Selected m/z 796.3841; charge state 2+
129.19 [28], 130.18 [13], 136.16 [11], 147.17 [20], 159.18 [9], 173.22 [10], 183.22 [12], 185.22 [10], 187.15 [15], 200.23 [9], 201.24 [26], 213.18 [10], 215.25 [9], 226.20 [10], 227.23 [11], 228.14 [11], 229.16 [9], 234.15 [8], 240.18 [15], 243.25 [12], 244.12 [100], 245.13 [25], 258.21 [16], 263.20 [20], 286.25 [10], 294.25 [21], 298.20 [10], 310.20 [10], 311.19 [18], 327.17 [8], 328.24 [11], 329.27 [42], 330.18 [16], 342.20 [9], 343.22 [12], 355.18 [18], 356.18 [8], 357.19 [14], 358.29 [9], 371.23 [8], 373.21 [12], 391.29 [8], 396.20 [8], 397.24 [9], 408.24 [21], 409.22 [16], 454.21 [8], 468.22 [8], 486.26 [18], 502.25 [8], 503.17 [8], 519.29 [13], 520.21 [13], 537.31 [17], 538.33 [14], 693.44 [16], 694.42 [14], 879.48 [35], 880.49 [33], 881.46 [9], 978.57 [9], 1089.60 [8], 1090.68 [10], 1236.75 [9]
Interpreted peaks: y1 +K = 147.17, y2 +F = 294.25, y3 +N = 408.24, y4 +E = 537.31, y6 +GV = 693.44, y8 +GE = 879.48, y9 +V = 978.57, b3 +AGD = 244.12, b4 +I = 357.19, b5 +E = 486.26, y3-NH3 = 391.29, y4-H2O = 519.29, y10-NH3 = 1089.60, b3-H2O = 226.20, b5-H2O = 468.22, a4 = 329.27, b2 or y1-H2O = 129.19
Candidate: AGDIEQVGEGVENFK
Match confidence: 0.99
Error: +0.7 ppm; Share of listed intensity explained: 40%; Species: Apis mellifera; Precursor neutral mass: 1590.754 Da

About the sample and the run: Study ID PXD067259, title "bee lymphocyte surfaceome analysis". The sample was prepared from Apis mellifera. Enzyme used for proteolysis: trypsin. Recorded with HCD fragmentation (instrument: Orbitrap Exploris 240). MS2 resolution: low (0.5 m/z tolerance).